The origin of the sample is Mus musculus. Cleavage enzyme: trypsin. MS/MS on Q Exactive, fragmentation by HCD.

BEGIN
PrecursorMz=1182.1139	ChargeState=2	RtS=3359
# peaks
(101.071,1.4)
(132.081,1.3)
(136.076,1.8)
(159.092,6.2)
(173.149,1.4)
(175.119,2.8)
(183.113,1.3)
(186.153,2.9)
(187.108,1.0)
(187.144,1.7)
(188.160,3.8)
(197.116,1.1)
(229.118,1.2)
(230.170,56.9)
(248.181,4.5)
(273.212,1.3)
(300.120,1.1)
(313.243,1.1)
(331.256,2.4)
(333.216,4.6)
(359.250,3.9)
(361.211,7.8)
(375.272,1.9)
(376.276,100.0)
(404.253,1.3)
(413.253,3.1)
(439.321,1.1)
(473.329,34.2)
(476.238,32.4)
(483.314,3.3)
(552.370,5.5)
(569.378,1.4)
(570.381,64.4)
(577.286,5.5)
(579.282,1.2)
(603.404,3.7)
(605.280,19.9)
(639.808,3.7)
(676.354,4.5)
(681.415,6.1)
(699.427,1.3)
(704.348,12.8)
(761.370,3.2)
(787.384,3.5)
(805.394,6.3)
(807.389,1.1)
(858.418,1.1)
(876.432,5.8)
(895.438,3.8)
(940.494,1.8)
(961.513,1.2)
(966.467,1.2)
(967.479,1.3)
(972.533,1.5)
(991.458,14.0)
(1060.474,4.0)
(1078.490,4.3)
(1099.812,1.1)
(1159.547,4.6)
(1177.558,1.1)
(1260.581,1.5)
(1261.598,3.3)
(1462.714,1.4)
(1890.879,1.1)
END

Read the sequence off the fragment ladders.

The neutral mass calculated from the precursor m/z 1182.1139 and charge 2+ is 2362.213 Da.

y series (read from the C-terminus; start 19.018, water plus a proton):
y1 376.276: +357.258 = K(+229.16)
y2 473.329: +97.053 = P
y3 570.381: +97.052 = P
y4 699.427: +129.046 = E
y6 972.533: +273.106 = a mass that would fit C(+57.02) + L/I, or S + W
From the final y ion to the full peptide (MH+): 1390.69 = residues not identified by this step

b ladder from the N-terminus, baseline proton = 1.007:
b1 361.211: +360.204 = M with the terminal +229.16
b2 476.238: +115.027 = D
b3 605.280: +129.042 = E
b4 704.348: +99.068 = V
b5 805.394: +101.046 = T
b6 876.432: +71.038 = A
b7 991.458: +115.026 = D
b8 1078.490: +87.032 = S
b9 1177.558: +99.068 = V

Between the cleavages of b 1177.558 and y 972.533, by the precursor mass: 214.14 = a mass that would fit L/I + T

Putting the steps together: [TMT6plex]-MDEVTADSV[gap 214.14][gap 273.106]EPPK[TMT6plex]. This is not a full sequence.

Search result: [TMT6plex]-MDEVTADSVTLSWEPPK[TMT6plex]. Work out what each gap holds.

214.14 = TL (calculated 214.132)
273.106 = SW (calculated 273.111)
The peptide's calculated mass is 2362.213 Da.

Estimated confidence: confident
Fragment matches:
159.092 W immonium
187.108 internal SV
229.118 internal EV
230.170 tag ion
333.216 a1
359.250 y1-NH3
361.211 b1
376.276 y1
473.329 y2
476.238 b2
552.370 y3-H2O
570.381 y3
577.286 a3
605.280 b3
676.354 a4
681.415 y4-H2O
699.427 y4
704.348 b4
787.384 b5-H2O
805.394 b5
858.418 b6-H2O
876.432 b6
972.533 y6
991.458 b7
1060.474 b8-H2O
1078.490 b8
1159.547 b9-H2O
1177.558 b9